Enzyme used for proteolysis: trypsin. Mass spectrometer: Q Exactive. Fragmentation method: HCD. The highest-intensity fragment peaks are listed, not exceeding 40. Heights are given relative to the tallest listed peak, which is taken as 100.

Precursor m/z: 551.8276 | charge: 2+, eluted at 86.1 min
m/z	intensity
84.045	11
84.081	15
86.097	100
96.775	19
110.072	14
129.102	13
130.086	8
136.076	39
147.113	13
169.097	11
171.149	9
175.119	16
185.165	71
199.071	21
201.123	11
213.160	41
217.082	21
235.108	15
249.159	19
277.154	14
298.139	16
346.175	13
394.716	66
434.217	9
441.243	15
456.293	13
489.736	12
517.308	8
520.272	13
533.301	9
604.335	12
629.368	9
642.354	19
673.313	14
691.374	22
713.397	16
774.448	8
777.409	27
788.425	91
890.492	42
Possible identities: {"VILGTVTANSK": "90%"}
Modifications: none | Calculated mass: 1101.6394 Da | Mass error: +1.2 ppm | Bond coverage: 4 of 10 | Precursor neutral mass: 1101.641 Da | Order not fixed by the main ion series: V1-I2, G4-V6, T7-S10
Fragment ions:
84.081 → imm K-NH3
86.097 → imm L/I
129.102 → y(1)-H2O
130.086 → y(1)-NH3
147.113 → y(1)
185.165 → a(2)
213.160 → b(2)
520.272 → y(5)
777.409 → y(8)
890.492 → y(9)